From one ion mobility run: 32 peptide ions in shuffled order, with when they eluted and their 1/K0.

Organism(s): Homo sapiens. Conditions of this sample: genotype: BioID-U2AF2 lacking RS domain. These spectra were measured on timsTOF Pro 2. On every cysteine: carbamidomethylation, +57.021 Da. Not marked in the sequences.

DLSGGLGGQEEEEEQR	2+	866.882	47.9	1.071
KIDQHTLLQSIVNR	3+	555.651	61.3	0.831
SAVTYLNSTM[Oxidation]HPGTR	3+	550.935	40.0	0.850
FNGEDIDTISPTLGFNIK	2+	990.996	87.5	1.178
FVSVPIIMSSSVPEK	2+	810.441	81.1	1.072
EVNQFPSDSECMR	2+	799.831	48.0	1.039
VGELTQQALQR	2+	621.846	46.0	0.949
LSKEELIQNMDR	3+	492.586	51.1	0.782
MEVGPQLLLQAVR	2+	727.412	89.5	1.020
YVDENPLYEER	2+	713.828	53.8	1.018
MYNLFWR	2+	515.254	75.5	0.846
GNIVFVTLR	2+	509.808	69.7	0.880
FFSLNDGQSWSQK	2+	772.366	68.1	1.056
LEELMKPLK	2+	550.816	50.1	0.912
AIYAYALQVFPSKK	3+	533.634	72.4	0.868
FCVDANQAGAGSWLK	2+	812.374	68.9	1.060
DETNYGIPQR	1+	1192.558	44.5	1.421
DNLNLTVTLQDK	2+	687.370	75.1	1.025
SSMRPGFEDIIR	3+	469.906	59.4	0.781
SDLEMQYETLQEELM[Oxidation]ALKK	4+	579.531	87.4	0.838
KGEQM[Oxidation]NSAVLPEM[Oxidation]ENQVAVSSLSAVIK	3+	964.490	77.2	1.059
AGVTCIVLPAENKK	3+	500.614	52.9	0.818
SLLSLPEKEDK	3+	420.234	52.3	0.811
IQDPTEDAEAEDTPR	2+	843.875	44.7	1.082
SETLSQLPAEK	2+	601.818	45.4	0.941
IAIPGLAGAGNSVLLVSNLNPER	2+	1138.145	96.5	1.255
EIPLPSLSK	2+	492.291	64.6	0.864
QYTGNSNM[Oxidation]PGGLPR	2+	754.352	37.3	1.022
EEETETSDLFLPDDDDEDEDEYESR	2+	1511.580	75.4	1.373
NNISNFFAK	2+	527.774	59.6	0.883
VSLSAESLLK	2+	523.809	65.8	0.889
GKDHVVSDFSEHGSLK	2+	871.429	33.4	1.120